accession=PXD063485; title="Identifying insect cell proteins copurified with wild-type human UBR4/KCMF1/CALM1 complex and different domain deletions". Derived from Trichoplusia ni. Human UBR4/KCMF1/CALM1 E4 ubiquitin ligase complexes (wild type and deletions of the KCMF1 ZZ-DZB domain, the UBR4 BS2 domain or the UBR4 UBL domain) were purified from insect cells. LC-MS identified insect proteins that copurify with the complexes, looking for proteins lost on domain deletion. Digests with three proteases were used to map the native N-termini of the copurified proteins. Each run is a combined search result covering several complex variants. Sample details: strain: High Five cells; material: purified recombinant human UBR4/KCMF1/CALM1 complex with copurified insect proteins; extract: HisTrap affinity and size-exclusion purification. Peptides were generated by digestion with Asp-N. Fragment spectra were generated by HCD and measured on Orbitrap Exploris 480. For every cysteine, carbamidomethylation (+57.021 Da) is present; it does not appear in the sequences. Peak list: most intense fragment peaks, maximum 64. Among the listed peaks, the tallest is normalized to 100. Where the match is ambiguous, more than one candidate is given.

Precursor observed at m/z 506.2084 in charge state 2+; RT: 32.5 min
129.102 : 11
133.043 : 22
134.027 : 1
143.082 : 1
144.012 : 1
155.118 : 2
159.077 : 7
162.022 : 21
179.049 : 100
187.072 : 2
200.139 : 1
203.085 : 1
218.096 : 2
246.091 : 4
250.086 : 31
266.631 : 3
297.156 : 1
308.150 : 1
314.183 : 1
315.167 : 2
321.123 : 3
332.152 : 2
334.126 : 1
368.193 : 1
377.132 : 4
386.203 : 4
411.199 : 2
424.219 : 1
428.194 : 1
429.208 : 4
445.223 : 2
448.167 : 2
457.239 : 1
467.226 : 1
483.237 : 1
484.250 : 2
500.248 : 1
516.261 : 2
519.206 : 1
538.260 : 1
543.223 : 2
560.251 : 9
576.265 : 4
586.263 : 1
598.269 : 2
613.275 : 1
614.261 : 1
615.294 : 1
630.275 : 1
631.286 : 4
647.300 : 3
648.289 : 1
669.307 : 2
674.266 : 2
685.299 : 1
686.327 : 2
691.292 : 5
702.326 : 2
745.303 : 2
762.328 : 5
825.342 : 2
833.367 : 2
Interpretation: DAKNMMAAC
Est. probability: 0.99
Also possible: nothing close
Mass error: +3.8 ppm | Intensity explained: 72% | Bonds covered: 7 of 8 | Neutral mass: 1010.402 Da
Peaks accounted for: y1 at 179.049, y2 at 250.086, Imm-C(cam) at 133.043, b5 at 560.251, a2 at 159.077, b7 at 762.328, b6 at 691.292, b4 at 429.208, int NM at 246.091, int NMM at 377.132, y3 at 321.123, b2 at 187.072, int NMMA at 448.167, b3 at 315.167, b7-NH3 at 745.303, b5-NH3 at 543.223, b8 at 833.367, b4-H2O at 411.199, int NM-CO at 218.096, int AKNM at 445.223, y7 at 825.342, b6-NH3 at 674.266, b3-H2O at 297.156, int AA at 143.082, int MMA at 334.126, int AK at 200.139, int MA at 203.085, int AKN at 314.183